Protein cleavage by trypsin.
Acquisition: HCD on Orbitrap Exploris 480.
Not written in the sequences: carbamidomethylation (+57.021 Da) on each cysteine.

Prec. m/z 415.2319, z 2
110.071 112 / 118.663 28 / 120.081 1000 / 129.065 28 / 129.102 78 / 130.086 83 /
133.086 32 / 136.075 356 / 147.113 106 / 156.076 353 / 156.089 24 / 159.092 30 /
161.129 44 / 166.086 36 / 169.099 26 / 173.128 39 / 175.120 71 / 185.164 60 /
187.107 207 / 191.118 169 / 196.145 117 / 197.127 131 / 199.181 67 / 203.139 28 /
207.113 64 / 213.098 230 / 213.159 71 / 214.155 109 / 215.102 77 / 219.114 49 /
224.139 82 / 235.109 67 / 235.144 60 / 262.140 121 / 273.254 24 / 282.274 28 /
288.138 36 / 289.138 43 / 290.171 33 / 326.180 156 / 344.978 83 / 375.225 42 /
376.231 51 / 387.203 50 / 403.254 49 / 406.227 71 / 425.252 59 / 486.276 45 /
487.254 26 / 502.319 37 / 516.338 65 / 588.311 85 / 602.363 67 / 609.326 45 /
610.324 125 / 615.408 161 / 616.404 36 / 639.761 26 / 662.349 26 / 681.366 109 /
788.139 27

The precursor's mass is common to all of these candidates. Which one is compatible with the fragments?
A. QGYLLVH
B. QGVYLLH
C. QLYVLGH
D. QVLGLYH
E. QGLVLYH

Pick C, QLYVLGH. Matched b and y ions stand at 1 for A, 1 for B, 5 for C, 1 for D and 1 for E.

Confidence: firm
Annotated peaks: H immonium 110.071 | Y immonium 136.075 | y1 156.076 | y2 213.098 | a2 214.155 | b2-H2O 224.139 | y3 326.180 | b3-H2O 387.203 | prec-H2O(2+) 406.227 | y4 425.252 | b4-H2O 486.276 | b4-NH3 487.254 | y5 588.311